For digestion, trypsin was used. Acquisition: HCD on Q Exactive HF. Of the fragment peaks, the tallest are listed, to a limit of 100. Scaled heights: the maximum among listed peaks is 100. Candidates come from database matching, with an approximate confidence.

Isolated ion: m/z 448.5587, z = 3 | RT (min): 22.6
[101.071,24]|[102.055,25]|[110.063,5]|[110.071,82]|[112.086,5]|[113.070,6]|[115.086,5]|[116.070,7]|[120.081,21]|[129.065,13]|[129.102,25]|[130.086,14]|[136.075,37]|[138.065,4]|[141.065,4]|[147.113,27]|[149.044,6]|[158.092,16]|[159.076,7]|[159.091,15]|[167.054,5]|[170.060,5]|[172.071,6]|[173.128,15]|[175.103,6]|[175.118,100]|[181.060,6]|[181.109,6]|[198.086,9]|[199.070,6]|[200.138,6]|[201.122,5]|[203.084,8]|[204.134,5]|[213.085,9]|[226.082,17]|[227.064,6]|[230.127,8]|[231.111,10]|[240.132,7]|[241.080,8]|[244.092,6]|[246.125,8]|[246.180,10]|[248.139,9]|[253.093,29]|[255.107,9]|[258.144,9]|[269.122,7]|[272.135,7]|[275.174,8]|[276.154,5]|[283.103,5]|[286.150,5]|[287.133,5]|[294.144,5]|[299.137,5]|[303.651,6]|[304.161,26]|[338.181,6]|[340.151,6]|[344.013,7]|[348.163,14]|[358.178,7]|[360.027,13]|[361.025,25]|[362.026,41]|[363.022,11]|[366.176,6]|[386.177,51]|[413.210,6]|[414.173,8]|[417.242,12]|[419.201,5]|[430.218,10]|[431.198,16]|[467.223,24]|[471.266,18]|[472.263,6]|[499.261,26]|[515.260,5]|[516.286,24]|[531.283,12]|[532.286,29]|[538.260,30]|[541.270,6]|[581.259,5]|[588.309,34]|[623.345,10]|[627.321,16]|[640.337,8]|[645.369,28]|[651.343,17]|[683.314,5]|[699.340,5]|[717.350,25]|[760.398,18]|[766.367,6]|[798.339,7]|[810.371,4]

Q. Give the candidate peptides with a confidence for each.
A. DRNLQEGNLER (99%)

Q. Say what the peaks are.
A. imm Q (101.07), imm E (102.06), imm R-NH3 (112.09), y1-NH3 (158.09), y1 (175.12), b2-NH3 (255.11), b2 (272.14), y2-H2O (286.15), y2-NH3 (287.13), y2 (304.16), a3 (358.18), b3 (386.18), y3 (417.24), a4 (471.27), b4 (499.26), y4 (531.28), y5 (588.31), b5 (627.32), y6-H2O (699.34), y6 (717.35)

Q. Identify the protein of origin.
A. Transmembrane emp24 domain-containing protein 1 (TMED1, Q13445, Homo sapiens), residues 182 to 192.

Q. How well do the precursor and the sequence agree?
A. Taking 448.5603 as the calculated m/z, the error equals -3.5 ppm.